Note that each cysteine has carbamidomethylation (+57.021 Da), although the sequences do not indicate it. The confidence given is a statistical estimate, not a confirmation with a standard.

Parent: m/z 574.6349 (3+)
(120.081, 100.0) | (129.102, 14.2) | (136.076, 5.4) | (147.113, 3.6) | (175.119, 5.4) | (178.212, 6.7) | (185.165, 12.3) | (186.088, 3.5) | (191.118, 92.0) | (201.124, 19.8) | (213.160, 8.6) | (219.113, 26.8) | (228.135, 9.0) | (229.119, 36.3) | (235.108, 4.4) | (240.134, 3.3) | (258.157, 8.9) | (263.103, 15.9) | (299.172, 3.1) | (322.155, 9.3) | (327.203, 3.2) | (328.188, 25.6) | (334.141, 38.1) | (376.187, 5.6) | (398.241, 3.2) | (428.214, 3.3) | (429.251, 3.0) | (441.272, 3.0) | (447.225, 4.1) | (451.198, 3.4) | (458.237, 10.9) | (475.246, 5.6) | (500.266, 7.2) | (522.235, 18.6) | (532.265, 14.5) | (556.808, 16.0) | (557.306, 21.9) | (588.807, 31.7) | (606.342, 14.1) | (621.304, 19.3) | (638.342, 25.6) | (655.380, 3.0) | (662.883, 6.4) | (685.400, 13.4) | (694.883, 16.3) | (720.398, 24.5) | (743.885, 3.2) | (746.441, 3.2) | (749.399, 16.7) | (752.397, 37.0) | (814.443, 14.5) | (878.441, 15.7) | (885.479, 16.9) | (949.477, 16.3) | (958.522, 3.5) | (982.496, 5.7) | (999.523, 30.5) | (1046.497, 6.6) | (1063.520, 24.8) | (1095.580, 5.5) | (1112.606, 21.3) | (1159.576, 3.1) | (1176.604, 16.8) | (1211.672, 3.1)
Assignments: 120.081 (imm(F)), 175.119 (y1+), 185.165 (internal LV-CO), 186.088 (internal NA), 191.118 (a2+), 201.124 (internal DL-CO), 213.160 (internal LV), 219.113 (b2+), 228.135 (internal LN), 229.119 (internal DL), 235.108 (internal FD-CO), 258.157 (y2-CH4SO+), 263.103 (internal FD), 299.172 (internal LNA), 322.155 (y2+), 327.203 (internal VLN), 328.188 (internal DLV), 334.141 (b3+), 376.187 (internal FDL), 398.241 (internal VLNA), 428.214 (internal LNAE), 441.272 (internal DLVL), 447.225 (b4+), 451.198 (y3+), 458.237 (y4-CH4SO+), 475.246 (y8++), 500.266 (y9-CH4SO++), 522.235 (y4+), 532.265 (y9++), 556.808 (y10-CH4SO++), 557.306 (y5-CH4SO+), 588.807 (y10++), 606.342 (y11-CH4SO++), 621.304 (y5+), 638.342 (y11++), 662.883 (y12-CH4SO++), 685.400 (y6-CH4SO+), 694.883 (y12++), 720.398 (y13-CH4SO++), 743.885 (y13-NH3++), 749.399 (y6+), 752.397 (y13++), 814.443 (y7-CH4SO+), 878.441 (y7+), 885.479 (y8-CH4SO+), 949.477 (y8+), 999.523 (y9-CH4SO+), 1046.497 (y9-NH3+), 1063.520 (y9+), 1112.606 (y10-CH4SO+), 1159.576 (y10-NH3+), 1176.604 (y10+), 1211.672 (y11-CH4SO+)
Rank 1: AFDLVLNAEKVAEM[+15.9949]R, 99%
Elemental formula: C75H124N20O24S; Mass error: +0.6 ppm; Measured neutral mass: 1720.883 Da; Order not shown by the fragments: A1-F2

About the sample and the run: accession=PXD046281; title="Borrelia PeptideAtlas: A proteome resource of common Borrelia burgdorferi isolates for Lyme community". The biological material was derived from Borreliella burgdorferi. Experimental condition: run type: fraction series; strain: B31-5A4; extract: total proteome, high pH reversed-phase fractionation; fraction: fraction 5.